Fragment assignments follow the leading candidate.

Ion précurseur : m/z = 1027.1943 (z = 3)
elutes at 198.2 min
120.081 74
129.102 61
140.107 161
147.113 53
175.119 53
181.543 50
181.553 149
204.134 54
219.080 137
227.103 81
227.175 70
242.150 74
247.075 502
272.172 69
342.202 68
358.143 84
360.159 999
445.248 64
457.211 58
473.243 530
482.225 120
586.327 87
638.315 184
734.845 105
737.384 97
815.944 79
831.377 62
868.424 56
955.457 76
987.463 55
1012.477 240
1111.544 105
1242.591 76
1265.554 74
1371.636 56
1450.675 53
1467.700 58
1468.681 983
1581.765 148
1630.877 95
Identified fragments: none made
Sequence: no reliable match

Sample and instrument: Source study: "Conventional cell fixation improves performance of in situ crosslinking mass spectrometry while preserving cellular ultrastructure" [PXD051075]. Organisms in this study: Escherichia coli and Homo sapiens. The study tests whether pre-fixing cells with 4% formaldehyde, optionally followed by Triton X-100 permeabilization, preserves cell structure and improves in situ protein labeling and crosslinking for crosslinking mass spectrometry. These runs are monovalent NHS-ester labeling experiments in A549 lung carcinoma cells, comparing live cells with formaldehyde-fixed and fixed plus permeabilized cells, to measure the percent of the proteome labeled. Live, formaldehyde-fixed or fixed+permeabilized A549 cells labeled with 1 mM NHS ester for 30 min, Tris-quenched, formaldehyde reversed by boiling, SP3 cleanup, trypsin digest, C18 ZipTip; nanoLC C18 50 cm, Orbitrap Eclipse DDA stepped HCD. Sample details: strain: A549; material: cells; treatment: 4% formaldehyde fixation; dose: 1 mM labeling reagent; time: 30 min labeling; medium: Ham's F-12K with 10% FBS. The digestion used trypsin. Instrument: Orbitrap Eclipse, HCD.